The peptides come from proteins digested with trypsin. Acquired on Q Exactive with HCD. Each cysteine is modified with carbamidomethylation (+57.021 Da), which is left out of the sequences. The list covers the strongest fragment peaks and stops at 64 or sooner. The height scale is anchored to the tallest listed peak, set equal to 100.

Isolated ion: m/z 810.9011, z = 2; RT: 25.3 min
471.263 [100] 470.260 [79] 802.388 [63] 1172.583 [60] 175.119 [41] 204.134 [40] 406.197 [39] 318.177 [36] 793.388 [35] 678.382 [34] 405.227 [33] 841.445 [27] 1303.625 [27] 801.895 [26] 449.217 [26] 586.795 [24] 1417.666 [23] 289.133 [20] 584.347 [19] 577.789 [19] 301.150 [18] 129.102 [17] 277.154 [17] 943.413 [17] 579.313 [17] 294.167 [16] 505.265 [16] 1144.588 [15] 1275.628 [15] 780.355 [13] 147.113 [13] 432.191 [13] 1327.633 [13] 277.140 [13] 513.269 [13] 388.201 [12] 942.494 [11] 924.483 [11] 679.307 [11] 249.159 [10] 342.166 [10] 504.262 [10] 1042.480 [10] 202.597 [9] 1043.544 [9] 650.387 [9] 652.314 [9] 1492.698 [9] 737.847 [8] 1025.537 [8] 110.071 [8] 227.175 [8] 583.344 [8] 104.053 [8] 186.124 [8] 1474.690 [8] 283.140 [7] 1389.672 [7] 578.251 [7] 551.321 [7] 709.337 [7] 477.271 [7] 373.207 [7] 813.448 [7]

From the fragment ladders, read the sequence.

Taking the precursor at m/z 810.9011 with its charge of 2+, we get a neutral mass of 1619.788 Da.

We read the y series from the C-terminus, starting from water plus a proton (19.018):
y1 147.113: +128.095 = K
y2 204.134: +57.021 = G
y3 318.177: +114.043 = N
y4 449.217: +131.040 = M
y6 679.307: +230.090 = a gap consistent with E + T, or M + V
y7 780.355: +101.048 = T
y8 943.413: +163.058 = Y
y9 1042.480: +99.067 = V
y11 1327.633: +285.153 = a gap consistent with E + R, or V + W
Last y -> MH+ (whole peptide): 293.16 = a gap consistent with H + R

Starting from a proton (1.007), the b series reads from the N-terminus:
b2 294.167: +293.160 = a gap consistent with H + R
b4 579.313: +285.146 = a gap consistent with E + R, or V + W
b5 678.382: +99.069 = V
b6 841.445: +163.063 = Y
b7 942.494: +101.049 = T
b8 1043.544: +101.050 = T
b9 1172.583: +129.039 = E
b10 1303.625: +131.042 = M
b11 1417.666: +114.041 = N
b12 1474.690: +57.024 = G
The last b ion falls 128.09 short of MH+ minus water, which corresponds to K

That gives <gap 293.160><gap 285.146>VYTTEMNGK; these steps do not settle the rest.

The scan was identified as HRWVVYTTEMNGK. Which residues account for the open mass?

Gap 293.160 -> HR (293.160)
Gap 285.146 -> WV (285.148)
Whole peptide: calculated 1619.788 Da, measured 1619.788.

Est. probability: 0.99
What each peak is: 104.053 M immonium, 110.071 H immonium, 129.102 y1-H2O, 147.113 y1, 186.124 y2-H2O, 204.134 y2, 277.140 b2-NH3, 294.167 b2, 301.150 y3-NH3, 318.177 y3, 432.191 y4-NH3, 449.217 y4, 513.269 b8-H2O++, 551.321 a4, 577.789 b9-H2O++, 579.313 b4, 586.795 b9++, 650.387 a5, 652.314 b10++, 678.382 b5, 679.307 y6, 709.337 b11++, 737.847 b12++, 780.355 y7, 801.895 prec-H2O++, 802.388 prec-NH3++, 813.448 a6, 841.445 b6, 924.483 b7-H2O, 942.494 b7, 943.413 y8, 1025.537 b8-H2O, 1042.480 y9, 1043.544 b8, 1144.588 a9, 1172.583 b9, 1275.628 a10, 1303.625 b10, 1327.633 y11, 1389.672 a11, 1417.666 b11, 1474.690 b12